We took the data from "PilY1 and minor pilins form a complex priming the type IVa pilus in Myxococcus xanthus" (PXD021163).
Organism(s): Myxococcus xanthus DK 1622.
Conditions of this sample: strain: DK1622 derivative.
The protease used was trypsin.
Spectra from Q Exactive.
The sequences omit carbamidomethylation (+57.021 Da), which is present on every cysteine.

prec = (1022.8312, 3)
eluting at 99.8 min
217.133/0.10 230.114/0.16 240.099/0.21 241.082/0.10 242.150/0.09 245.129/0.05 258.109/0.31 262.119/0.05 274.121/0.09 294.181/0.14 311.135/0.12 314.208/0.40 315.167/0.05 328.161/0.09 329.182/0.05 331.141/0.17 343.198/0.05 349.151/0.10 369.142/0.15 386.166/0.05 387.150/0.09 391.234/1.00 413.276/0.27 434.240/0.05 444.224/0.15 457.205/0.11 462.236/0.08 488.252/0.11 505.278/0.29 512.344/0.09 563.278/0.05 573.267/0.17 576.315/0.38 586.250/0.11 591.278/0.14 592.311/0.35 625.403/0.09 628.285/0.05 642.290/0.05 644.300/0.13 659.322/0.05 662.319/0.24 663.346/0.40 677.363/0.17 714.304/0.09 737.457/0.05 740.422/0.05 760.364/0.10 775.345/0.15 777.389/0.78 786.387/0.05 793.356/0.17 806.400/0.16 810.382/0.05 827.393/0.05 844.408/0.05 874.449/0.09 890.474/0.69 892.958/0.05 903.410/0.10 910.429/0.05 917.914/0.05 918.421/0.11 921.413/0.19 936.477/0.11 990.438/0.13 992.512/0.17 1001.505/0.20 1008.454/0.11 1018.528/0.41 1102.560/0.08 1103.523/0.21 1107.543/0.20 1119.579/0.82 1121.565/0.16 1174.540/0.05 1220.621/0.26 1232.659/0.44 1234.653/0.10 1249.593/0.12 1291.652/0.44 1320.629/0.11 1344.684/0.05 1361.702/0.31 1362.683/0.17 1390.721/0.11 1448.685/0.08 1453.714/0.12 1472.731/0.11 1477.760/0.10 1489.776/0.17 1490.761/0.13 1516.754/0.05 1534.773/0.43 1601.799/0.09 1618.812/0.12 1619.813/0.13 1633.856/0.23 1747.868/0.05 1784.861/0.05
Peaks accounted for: 294.181 (y2 +FK), 391.234 (y3 +P), 505.278 (y4 +N), 592.311 (y5 +S), 663.346 (y6 +A), 777.389 (y7 +N), 890.474 (y8 +L), 1018.528 (y9 +Q), 1119.579 (y10 +T), 1232.659 (y11 +L), 1361.702 (y12 +E), 1489.776 (y13 +Q), 1618.812 (y14 +E), 262.119 (b3 +FGG), 349.151 (b4 +S), 462.236 (b5 +I), 591.278 (b6 +E), 662.319 (b7 +A), 793.356 (b8 +M), 921.413 (b9 +Q), 1008.454 (b10 +S), 1249.593 (b12 +IQ), 1320.629 (b13 +A), 1448.685 (b14 +Q), 488.252 (y4-NH3), 760.364 (y7-NH3), 1001.505 (y9-NH3), 1102.560 (y10-NH3), 1344.684 (y12-NH3), 1472.731 (y13-NH3), 331.141 (b4-H2O), 444.224 (b5-H2O), 573.267 (b6-H2O), 644.300 (b7-H2O), 775.345 (b8-H2O), 903.410 (b9-H2O), 990.438 (b10-H2O), 1103.523 (b11-H2O), 434.240 (a5), 217.133 (PF-CO internal), 230.114 (TQ internal), 240.099 (QE-H2O internal), 242.150 (IQ internal), 245.129 (PF internal), 258.109 (QE internal), 315.167 (GGSI internal), 328.161 (QAQ internal), 329.182 (QSI internal), 343.198 (LTQ internal), 369.142 (EQE-H2O internal), 386.166 (QEQ internal), 387.150 (EQE internal), 457.205 (QAQE internal), 1619.813 (y14 iso1)
Likeliest peptide: FGGSIEAMQSIQAQEQELTQLNASNPFK 0.99
Mods: none | Error: -1.5 ppm | Observed mass: 3065.472 Da | Order not shown by the fragments: F1-G3, I11-Q12, F27-K28
Likely also present: SLLVVGSVALDSVETPFGQK, 2+, precursor 1023.56. Ions: 314.208 (b3), 413.276 (b4), 512.344 (b5), 576.315 (y5), 677.363 (y6), 806.400 (y7), 992.512 (y9), 1220.621 (y11), 1291.652 (y12), 1390.721 (y13), 1477.760 (y14), 1534.773 (y15)